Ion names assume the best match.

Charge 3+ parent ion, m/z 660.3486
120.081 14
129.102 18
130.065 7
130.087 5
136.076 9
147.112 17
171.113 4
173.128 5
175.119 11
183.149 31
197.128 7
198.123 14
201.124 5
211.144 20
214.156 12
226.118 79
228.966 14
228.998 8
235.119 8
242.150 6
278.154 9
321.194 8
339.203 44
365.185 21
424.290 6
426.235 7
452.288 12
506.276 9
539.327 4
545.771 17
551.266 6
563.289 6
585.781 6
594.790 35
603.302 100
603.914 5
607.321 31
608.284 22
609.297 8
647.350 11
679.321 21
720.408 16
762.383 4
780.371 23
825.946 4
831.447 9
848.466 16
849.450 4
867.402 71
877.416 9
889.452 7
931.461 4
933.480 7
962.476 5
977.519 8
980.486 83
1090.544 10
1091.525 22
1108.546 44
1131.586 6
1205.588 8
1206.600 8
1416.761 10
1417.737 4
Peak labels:
175.119 y(1)
506.276 y(4)
607.321 y(5)
720.408 y(6)
848.466 y(7)
977.519 y(8)
1416.761 y(12)
825.946 y(14)^2
933.480 y(16)^2
201.124 b(2)
426.235 b(4)
563.289 b(5)
889.452 b(8)
1131.586 b(10)
831.447 y(7)-NH3
173.128 a(2)
Assignment: ISQPHPTQLEQITSLMR (0.90)
Modifications: none
Molecular formula: C85H143N25O27S
Monoisotopic mass: 1978.0306 Da
Matched intensity: 15%
Cleavages seen: 12 of 16
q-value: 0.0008
Residues whose order the peaks leave open: P6-Q8, S14-M16

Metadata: The digestion used trypsin. Instrument = Orbitrap Exploris 480; fragmentation = HCD.